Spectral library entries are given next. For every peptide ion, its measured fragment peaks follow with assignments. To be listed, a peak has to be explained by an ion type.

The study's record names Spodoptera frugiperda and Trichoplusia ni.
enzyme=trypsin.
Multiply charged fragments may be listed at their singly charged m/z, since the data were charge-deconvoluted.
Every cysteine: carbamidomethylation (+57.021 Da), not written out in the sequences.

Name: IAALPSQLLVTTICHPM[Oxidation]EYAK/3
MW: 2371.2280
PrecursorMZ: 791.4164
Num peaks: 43
110.071 11 imm H
129.102 15 y1-H2O
130.086 7 y1-NH3
133.043 4 imm C(cam)
136.076 13 imm Y
147.113 13 y1
157.097 5 PS-CO internal
157.133 29 a2
183.149 6 LP-CO internal
185.093 7 PS internal
185.128 83 b2
197.128 8 TI-H2O internal
199.180 4 LL-CO internal
201.123 5 y2-NH3
211.144 14 LP internal
215.139 4 TI internal
216.097 6 SQ internal
227.175 5 LL internal
242.150 6 QL internal
256.165 100 b3
295.140 16 PSQ-H2O internal
313.150 26 PSQ internal
329.180 6 SQL internal
341.254 11 a4
369.249 3 b4
426.235 25 LPSQ internal
539.319 15 PSQLL internal
638.388 6 PSQLLV internal
690.344 13 y6-CH4SO
754.342 17 y6
891.399 5 y7
987.436 5 y8-CH4SO
1051.430 6 y8
1164.519 4 y9
1201.562 5 y10-CH4SO
1265.561 6 y10
1302.617 15 y11-CH4SO
1366.610 14 y11
1401.682 10 y12-CH4SO
1465.678 13 y12
1514.763 7 y13-CH4SO
1578.764 6 y13
2003.993 9 y17
Assignment confidence: very strong, 99%

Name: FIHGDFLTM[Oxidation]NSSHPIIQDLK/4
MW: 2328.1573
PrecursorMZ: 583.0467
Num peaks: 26
110.072 43 imm H
120.081 100 imm F
129.102 28 y1-H2O
130.086 15 y1-NH3
147.113 28 y1
233.165 10 a2
242.186 4 y2-H2O
260.197 32 y2
310.114 11 HGD internal
357.176 6 IQD internal
375.225 4 y3
398.219 9 b3
457.181 7 HGDF internal
470.261 11 IIQD internal
503.281 6 y4
567.316 10 PIIQD internal
570.265 16 b5
616.367 10 y5
689.341 23 a6
717.336 27 b6
802.426 7 a7
826.503 34 y7
830.424 9 b7
913.450 4 b8-H2O
1251.664 5 y11
1398.696 5 y12
Assignment confidence: very strong, 99%

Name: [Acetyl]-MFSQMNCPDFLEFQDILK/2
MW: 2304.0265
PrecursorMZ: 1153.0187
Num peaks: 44
120.081 100 imm F
129.102 10 y1-H2O
130.086 11 y1-NH3
146.063 3 a1
147.112 14 y1
174.058 3 b1
198.087 2 SQ-H2O internal
201.124 2 DI-CO internal
207.113 7 FS-CO internal
213.087 6 PD internal
216.098 13 SQ internal
217.097 15 FS-H2O internal
229.118 4 DI internal
235.107 13 FS internal
244.093 3 QD internal
260.197 19 y2
275.080 3 NC internal
276.133 3 FQ internal
321.126 47 b2
345.155 13 FSQ-H2O internal
357.178 4 QDI internal
360.155 11 PDF internal
363.165 28 FSQ internal
373.280 4 y3
380.162 3 a3
390.151 32 b3-H2O
390.199 3 FLE internal
406.121 8 MNC internal
408.158 24 b3
473.238 6 PDFL internal
488.309 11 y4
518.204 13 b4-H2O
536.216 8 b4
602.278 8 PDFLE internal
616.370 6 y5
667.259 8 b5
749.350 4 PDFLEF internal
763.433 22 y6
892.477 12 y7
941.331 14 b7
1005.562 11 y8
1364.703 36 y11
1524.737 4 y12
1638.783 6 y13
Assignment confidence: very strong, 99%

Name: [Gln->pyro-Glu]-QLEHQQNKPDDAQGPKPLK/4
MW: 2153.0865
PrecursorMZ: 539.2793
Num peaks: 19
110.071 36 imm H
129.102 100 y1-H2O
130.086 32 y1-NH3
147.113 35 y1
197.128 12 a2
283.175 4 GPK internal
328.113 8 PDD internal
357.249 13 y3
463.229 6 a4
491.222 8 b4
508.253 3 LEHQ internal
619.282 9 b5
639.419 8 y6
694.316 4 b12++
747.340 8 b6
861.379 6 b7
1165.624 15 y11
1201.551 4 b10
1316.583 5 b11
Assignment confidence: very strong, 99%